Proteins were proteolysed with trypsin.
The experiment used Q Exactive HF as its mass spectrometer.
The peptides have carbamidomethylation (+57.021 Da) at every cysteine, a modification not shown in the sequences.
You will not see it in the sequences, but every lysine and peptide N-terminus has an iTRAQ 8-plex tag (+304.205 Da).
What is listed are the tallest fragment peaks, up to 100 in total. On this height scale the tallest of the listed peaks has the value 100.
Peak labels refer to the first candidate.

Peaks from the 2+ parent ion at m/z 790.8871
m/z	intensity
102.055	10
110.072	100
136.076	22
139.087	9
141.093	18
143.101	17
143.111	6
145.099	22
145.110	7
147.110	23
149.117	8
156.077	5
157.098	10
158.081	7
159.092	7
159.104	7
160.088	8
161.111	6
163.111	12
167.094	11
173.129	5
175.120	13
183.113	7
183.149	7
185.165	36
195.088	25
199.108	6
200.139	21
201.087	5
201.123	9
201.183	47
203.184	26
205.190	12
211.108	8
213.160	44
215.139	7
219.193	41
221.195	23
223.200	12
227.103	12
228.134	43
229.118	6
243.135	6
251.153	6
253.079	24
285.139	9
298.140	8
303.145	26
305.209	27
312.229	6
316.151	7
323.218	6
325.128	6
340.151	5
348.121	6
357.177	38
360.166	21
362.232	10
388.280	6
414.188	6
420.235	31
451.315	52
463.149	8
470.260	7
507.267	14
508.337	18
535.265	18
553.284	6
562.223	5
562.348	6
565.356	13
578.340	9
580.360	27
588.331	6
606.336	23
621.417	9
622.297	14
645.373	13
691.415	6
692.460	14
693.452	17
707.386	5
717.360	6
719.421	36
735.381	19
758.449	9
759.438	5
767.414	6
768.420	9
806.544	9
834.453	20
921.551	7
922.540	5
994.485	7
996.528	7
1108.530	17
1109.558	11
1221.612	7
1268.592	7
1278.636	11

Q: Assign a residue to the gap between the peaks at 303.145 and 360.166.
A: Between the peaks lies a gap of 57.021, matching glycine (G), for which the residue mass is 57.021.

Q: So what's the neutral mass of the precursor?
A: Using (m/z − 1.00728) × 2, the mass is 1579.760 Da.

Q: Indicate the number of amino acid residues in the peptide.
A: Length: 11 residues.

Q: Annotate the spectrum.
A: 303.15 -> y_2 | 360.17 -> y_3 | 420.24 -> b_1 | 535.27 -> b_2 | 622.30 -> b_3 | 735.38 -> b_4 | 834.45 -> b_5 | 994.49 -> b_6 | 1108.53 -> b_7 | 1221.61 -> b_8 | 1278.64 -> b_9 | 717.36 -> b_4-H2O | 507.27 -> a_2 | 707.39 -> a_4 | 298.14 -> int(DSI-H2O) | 316.15 -> int(DSI) | 110.07 -> imm(H)

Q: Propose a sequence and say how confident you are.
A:
- DDSIVCNIGHF, firm, 99%

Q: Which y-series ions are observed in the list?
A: y2 and y3.

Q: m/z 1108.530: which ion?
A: m/z 1108.530 = b_7; the first 7 residues (DDSIVCN), charge 1+.